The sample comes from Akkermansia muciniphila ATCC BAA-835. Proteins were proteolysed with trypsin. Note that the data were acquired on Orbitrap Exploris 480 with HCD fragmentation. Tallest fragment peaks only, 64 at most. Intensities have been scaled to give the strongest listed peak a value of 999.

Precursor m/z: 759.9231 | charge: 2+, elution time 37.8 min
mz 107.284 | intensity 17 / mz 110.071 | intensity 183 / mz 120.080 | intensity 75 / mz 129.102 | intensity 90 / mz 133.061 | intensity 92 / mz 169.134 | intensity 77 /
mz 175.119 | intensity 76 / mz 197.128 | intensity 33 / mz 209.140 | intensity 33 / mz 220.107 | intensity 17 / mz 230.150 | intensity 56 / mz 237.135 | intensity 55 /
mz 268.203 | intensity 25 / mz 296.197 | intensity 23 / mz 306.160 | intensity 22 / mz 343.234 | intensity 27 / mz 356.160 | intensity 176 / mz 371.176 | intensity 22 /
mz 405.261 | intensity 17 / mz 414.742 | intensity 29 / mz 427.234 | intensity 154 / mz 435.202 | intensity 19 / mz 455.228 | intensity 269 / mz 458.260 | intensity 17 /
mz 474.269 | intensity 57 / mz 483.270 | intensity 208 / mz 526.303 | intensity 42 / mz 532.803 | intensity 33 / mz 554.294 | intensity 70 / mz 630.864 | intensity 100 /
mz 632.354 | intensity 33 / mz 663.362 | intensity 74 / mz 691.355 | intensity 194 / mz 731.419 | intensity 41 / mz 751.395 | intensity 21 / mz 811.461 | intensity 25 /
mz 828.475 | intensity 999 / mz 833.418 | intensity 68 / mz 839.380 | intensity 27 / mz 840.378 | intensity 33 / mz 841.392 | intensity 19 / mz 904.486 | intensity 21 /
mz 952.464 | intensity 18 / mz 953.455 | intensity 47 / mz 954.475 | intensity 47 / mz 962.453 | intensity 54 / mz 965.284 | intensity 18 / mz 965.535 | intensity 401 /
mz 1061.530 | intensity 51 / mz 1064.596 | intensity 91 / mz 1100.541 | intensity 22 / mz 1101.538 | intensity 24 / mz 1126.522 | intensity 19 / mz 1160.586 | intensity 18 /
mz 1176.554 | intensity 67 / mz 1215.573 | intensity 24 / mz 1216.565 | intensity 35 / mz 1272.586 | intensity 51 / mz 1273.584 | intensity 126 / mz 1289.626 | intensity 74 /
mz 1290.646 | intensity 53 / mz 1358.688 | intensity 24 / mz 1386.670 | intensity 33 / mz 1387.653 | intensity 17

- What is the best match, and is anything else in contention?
  [-17.0265]-QFPVVHPVCAVALR - 90%

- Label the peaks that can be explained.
  175.12 y1
632.35 y6
731.42 y7
828.48 y8
414.74 y8++
965.54 y9
483.27 y9++
1064.60 y10
532.80 y10++
630.86 y12++
356.16 b3
455.23 b4
554.29 b5
691.36 b6
1061.53 b10
1160.59 b11
427.23 a4
526.30 a5
663.36 a6
751.40 parent-NH3++
169.13 int PV-CO
197.13 int PV
209.14 int VH-CO
237.14 int VH
296.20 int PVV
371.18 int PVCA
110.07 imm. H
120.08 imm. F
Apparently also in the isolation window: TKLDVEGILDEMR/2 at m/z 759.90, with b2 230.15, y2 306.16, b3 343.23, y3 435.20, b4 458.26, y7 833.42, y8 962.45, y10 1176.55